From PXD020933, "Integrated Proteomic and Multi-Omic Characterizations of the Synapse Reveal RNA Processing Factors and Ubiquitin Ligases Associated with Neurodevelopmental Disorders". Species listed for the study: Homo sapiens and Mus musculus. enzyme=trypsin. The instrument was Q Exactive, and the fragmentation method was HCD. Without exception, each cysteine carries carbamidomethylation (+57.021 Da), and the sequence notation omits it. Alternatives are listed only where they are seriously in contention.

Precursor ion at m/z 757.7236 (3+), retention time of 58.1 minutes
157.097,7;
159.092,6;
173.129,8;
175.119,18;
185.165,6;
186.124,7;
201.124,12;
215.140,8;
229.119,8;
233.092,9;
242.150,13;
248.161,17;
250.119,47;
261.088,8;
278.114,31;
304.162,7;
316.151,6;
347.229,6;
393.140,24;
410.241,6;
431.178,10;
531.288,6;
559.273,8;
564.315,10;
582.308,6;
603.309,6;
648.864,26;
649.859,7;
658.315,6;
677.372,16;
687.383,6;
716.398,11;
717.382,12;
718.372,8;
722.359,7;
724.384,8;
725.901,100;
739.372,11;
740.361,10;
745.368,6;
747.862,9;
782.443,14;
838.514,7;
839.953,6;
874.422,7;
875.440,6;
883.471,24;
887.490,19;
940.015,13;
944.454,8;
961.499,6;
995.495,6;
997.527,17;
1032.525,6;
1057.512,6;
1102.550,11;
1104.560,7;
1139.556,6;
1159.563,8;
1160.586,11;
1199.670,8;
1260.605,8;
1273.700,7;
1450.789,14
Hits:
* NYDLSDLPGPPSKPQVTDVTK, 99%
Backbone bonds with an ion: 12 of 20
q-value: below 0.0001
Protein match: Roundabout homolog 2 (ROBO2, Q9HCK4)
Position in protein: 515-535
Neutral mass: 2270.149 Da
Order not fixed by the main ion series: N1-Y2, P11-K13, P14-D18, T20-K21
Annotation: [(173.129, "internal LS-CO"), (201.124, "internal LS"), (229.119, "internal DL"), (248.161, "y2"), (250.119, "a2"), (261.088, "b2-NH3"), (278.114, "b2"), (316.151, "internal DLS"), (347.229, "y3"), (393.140, "b3"), (410.241, "internal PPSK"), (431.178, "internal DLSD"), (564.315, "internal PGPPSK"), (648.864, "y12++"), (677.372, "y13++"), (717.382, "y14-NH3++"), (725.901, "y14++"), (782.443, "y15++"), (839.953, "y16++"), (883.471, "y17++"), (887.490, "y8"), (940.015, "y18++"), (997.527, "y19++"), (1199.670, "y11"), (1450.789, "y14")]